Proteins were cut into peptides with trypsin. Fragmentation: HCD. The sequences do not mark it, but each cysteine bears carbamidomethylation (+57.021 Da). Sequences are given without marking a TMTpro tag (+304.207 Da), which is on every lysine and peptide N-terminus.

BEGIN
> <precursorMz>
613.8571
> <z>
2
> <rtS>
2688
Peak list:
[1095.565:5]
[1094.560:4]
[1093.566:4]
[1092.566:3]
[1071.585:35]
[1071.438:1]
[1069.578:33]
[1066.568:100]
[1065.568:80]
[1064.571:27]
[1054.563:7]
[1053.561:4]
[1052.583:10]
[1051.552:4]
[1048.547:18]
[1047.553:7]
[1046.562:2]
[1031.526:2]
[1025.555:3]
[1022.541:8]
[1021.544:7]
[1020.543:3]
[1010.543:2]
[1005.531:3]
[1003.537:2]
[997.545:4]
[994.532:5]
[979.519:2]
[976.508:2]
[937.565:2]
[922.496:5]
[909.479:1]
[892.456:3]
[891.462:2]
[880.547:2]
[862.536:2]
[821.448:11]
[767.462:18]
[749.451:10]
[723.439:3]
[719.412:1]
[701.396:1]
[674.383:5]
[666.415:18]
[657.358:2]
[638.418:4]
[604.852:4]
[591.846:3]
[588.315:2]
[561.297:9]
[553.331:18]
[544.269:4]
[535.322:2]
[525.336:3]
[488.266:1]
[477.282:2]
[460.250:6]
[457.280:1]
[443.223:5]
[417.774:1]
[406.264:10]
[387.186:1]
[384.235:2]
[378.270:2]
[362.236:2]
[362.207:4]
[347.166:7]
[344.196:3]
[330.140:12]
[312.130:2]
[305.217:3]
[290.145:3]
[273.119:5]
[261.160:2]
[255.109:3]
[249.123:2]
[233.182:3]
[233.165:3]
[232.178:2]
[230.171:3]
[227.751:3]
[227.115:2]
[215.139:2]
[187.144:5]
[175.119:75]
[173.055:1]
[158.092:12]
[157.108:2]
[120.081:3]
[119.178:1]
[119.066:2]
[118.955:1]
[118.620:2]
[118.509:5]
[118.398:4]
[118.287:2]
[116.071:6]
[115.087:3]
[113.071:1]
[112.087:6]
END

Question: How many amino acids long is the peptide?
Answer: The peptide is 8 residues long.

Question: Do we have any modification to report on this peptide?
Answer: No modification to report.

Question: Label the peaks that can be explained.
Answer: imm. R-NH3 = 112.087, imm. F = 120.081, y1-H2O = 157.108, y1-NH3 = 158.092, y1 = 175.119, y2-NH3 = 273.119, y2 = 290.145, intact tag = 305.217, y3-NH3 = 330.140, int. FIT-H2O = 344.196, y3 = 347.166, int. FIT = 362.207, a1 = 378.270, int. TIGD = 387.186, b1 = 406.264, y4-NH3 = 443.223, y4 = 460.250, a2 = 525.336, b2-H2O = 535.322, y5-NH3 = 544.269, b2 = 553.331, y5 = 561.297, p-H2O++ = 604.852, a3 = 638.418, y6-NH3 = 657.358, b3 = 666.415, y6 = 674.383, b4-H2O = 749.451, b4 = 767.462, y7 = 821.448, b5-H2O = 862.536, b5 = 880.547, b6 = 937.565, b7 = 1052.583

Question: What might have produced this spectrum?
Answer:
#1 TFITIGDR (prob. 99%)